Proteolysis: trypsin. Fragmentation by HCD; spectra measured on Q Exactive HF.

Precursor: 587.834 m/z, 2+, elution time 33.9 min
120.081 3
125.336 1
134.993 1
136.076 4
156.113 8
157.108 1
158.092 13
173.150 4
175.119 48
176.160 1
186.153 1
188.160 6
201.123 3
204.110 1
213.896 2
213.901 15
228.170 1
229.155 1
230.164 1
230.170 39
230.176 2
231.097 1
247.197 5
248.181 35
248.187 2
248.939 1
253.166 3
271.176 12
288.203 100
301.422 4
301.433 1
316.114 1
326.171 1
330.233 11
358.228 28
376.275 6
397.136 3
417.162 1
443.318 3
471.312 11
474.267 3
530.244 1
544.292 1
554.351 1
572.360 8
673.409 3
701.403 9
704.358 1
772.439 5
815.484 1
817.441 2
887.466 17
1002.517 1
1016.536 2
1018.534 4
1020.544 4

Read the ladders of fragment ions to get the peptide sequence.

A precursor at m/z 587.834 with charge 2+ means a neutral mass of 1173.653 Da.

In the y series, reading runs from the C-terminus and begins at water plus a proton (19.018):
y1 175.119: +156.101 = R
y2 288.203: +113.084 = L/I
y(n) 474.267: +186.064 = perhaps W, or A + D, or E + G (order unknown)
y(n) 704.358: +230.091 = perhaps E + T, or M + V (order unknown)
y(n) 817.441: +113.083 = L/I
Last y ion to MH+: 357.22 = Q with the terminal +229.16

b fragments, read from the N-terminus, starting with one proton (1.007):
b1 358.228: +357.221 = Q with the terminal +229.16
b2 471.312: +113.084 = L/I
b3 572.360: +101.048 = T
b4 701.403: +129.043 = E
b5 772.439: +71.036 = A
b6 887.466: +115.027 = D
Spacing between the final b ion and MH+ minus water: 269.18 = perhaps L/I + R (order unknown)

The matching peptide is (tmt)-QLTEADLR; 1173.656 Da is its calculated mass. The ladders do not distinguish L from I.

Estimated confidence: high, 99%
Marked peaks: 157.108 is y(1)-H2O; 158.092 is y(1)-NH3; 175.119 is y(1); 230.170 is whole tag; 231.097 is internal-TE; 271.176 is y(2)-NH3; 288.203 is y(2); 316.114 is internal-EAD; 330.233 is a(1); 358.228 is b(1); 417.162 is internal-TEAD; 443.318 is a(2); 471.312 is b(2); 474.267 is y(4); 554.351 is b(3)-H2O; 572.360 is b(3); 673.409 is a(4); 701.403 is b(4); 704.358 is y(6); 772.439 is b(5); 817.441 is y(7); 887.466 is b(6)